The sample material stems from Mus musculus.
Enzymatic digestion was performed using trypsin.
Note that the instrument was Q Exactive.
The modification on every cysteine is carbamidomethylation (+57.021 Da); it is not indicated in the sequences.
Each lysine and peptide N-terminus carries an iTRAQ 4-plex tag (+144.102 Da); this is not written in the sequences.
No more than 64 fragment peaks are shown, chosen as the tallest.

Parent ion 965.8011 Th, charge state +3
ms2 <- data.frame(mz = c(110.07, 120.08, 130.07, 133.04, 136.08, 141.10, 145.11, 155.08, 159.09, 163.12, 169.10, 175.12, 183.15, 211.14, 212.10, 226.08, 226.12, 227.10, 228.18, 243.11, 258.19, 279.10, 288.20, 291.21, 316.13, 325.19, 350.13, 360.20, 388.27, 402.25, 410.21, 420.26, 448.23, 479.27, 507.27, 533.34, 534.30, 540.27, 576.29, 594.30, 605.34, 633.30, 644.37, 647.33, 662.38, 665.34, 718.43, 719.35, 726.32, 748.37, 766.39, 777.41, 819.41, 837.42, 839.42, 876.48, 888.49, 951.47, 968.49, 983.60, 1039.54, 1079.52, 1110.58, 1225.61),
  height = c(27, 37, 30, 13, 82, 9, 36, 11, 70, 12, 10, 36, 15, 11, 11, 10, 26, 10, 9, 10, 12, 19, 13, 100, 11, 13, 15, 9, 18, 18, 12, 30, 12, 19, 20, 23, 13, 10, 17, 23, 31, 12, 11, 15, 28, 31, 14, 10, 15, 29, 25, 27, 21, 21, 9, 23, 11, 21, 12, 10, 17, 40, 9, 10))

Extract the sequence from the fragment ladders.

The precursor, m/z 965.8011 with charge state 3+, has neutral mass 2894.381 Da.

Reading the y ions from the C-terminus, with water plus a proton (19.018) as the start:
y1 291.21: +272.19 = K(+144.10)
y2 420.26: +129.05 = E
y3 533.34: +113.08 = L/I
y4 662.38: +129.04 = E
y5 777.41: +115.03 = D
y6 876.48: +99.07 = V
y7 1039.54: +163.06 = Y
y8 1110.58: +71.04 = A
y9 1225.61: +115.03 = D
Difference between MH+ and the last y ion: 1669.78 = a gap of unknown composition

b ladder from the N-terminus, baseline proton = 1.007:
b2 360.20: +359.19 = a gap that fits N + T, or Q + S, after taking off the terminal +144.10 (order open)
b3 507.27: +147.07 = F
b4 594.30: +87.03 = S
b5 665.34: +71.04 = A
b6 766.39: +101.05 = T
b7 837.42: +71.03 = A
b8 951.47: +114.05 = N
b9 1079.52: +128.05 = Q

b 1079.52 plus y 1225.61 differs from the neutral mass plus two protons by 591.27 = a gap of unknown composition

Together the steps give <gap 359.19>FSATANQ<gap 591.27>DAYVDELEK, with each open stretch written as its mass. Leu and Ile weigh the same, so both are written L.

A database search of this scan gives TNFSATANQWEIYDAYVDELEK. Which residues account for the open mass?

359.19 = (itraq4)-TN (calculated 359.193)
591.27 = WEIY (calculated 591.269)
Peptide mass: 2894.385 Da (calculated).

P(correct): 99%
Fragment assignments:
291.21 → y1+
420.26 → y2+
533.34 → y3+
662.38 → y4+
777.41 → y5+
876.48 → y6+
1039.54 → y7+
1110.58 → y8+
1225.61 → y9+
360.20 → b2+
507.27 → b3+
594.30 → b4+
665.34 → b5+
766.39 → b6+
837.42 → b7+
951.47 → b8+
1079.52 → b9+
402.25 → y2-H2O+
644.37 → y4-H2O+
576.29 → b4-H2O+
647.33 → b5-H2O+
748.37 → b6-H2O+
819.41 → b7-H2O+
479.27 → a3+
243.11 → NQ internal
279.10 → YD internal
316.13 → WE internal
350.13 → YDA internal
120.08 → F immonium
136.08 → Y immonium
159.09 → W immonium
145.11 → cleaved tag